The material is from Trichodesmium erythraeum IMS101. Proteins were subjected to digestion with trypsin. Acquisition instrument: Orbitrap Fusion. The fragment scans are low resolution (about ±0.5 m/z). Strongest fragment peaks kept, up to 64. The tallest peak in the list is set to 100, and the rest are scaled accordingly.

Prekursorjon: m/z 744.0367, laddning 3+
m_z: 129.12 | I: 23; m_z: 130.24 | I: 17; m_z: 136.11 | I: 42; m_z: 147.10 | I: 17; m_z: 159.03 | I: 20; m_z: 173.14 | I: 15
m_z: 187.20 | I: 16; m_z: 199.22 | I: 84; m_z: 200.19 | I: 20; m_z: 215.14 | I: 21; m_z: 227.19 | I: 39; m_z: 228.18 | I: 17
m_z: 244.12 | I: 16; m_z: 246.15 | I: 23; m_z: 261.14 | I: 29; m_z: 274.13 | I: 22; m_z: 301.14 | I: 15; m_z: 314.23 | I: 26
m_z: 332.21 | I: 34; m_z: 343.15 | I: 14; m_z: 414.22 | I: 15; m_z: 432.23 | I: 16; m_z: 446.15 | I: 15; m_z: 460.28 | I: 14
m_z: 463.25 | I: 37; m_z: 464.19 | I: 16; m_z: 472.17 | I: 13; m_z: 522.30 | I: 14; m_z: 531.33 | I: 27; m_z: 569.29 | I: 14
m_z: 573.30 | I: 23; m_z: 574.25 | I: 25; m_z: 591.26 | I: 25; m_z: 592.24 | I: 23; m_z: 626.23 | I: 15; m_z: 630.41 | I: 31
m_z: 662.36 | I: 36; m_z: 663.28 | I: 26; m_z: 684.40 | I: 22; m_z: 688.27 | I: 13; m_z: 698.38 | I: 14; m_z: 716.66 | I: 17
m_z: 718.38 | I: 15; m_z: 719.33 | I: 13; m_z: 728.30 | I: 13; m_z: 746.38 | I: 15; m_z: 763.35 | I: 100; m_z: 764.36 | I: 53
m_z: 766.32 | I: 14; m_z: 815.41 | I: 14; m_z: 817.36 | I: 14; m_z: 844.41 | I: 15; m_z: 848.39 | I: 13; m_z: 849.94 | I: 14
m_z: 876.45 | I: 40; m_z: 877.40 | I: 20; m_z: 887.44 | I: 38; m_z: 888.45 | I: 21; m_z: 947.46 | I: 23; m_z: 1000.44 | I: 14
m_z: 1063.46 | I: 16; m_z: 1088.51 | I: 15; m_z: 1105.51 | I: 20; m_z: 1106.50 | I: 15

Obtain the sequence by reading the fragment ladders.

The neutral mass calculated from the precursor m/z 744.0367 and charge 3+ is 2229.088 Da.

The y series is read from the C-terminus and starts from water plus a proton (19.018):
y1 147.10: +128.08 = K/Q
y2 261.14: +114.04 = N
y3 332.21: +71.07 = A
y4 463.25: +131.04 = M
y5 591.26: +128.01 = K/Q
y6 662.36: +71.10 = A
y7 763.35: +100.99 = T
y8 876.45: +113.10 = L/I
y9 947.46: +71.01 = A
y11 1105.51: +158.05 = possibly A + S, or G + T
Remaining mass between the last y ion and MH+: 1124.59 = an unassigned stretch

b ions, from the N-terminus, starting at a proton (1.007):
b2 227.19: +226.18 = possibly E + P, or L/I + L/I
b3 314.23: +87.04 = S
b? 848.39: +534.16 = an unassigned stretch

Joining the ladders at b 848.39 and y 1105.51: 277.20 = possibly N + Y

These singly charged ions give only part of the sequence: [gap 226.18]S[gap 534.16][gap 277.20][gap 158.05]ALTA(K/Q)MAN(K/Q). L = Leu or Ile.

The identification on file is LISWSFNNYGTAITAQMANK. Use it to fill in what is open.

226.18 Da is LI, whose residues add up to 226.168.
534.16 Da is WSFN, whose residues add up to 534.223.
277.20 Da is NY, whose residues add up to 277.106.
158.05 Da is GT, whose residues add up to 158.069.
The peptide's calculated mass is 2229.089 Da.

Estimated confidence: 99%
Marked peaks:
- y1, 147.10
- y2, 261.14
- y3, 332.21
- y4, 463.25
- y5, 591.26
- y6, 662.36
- y7, 763.35
- y8, 876.45
- y9, 947.46
- y11, 1105.51
- b2, 227.19
- b3, 314.23
- b7, 848.39
- y1-H2O, 129.12
- y2-NH3, 244.12
- y5-H2O, 573.30
- y5-NH3, 574.25
- y7-NH3, 746.38
- y11-NH3, 1088.51
- b5-H2O, 569.29
- a2, 199.22
- imm Y, 136.11
- imm W, 159.03
- y4+i, 464.19
- y7+i, 764.36
- y8+i, 877.40
- y11+i, 1106.50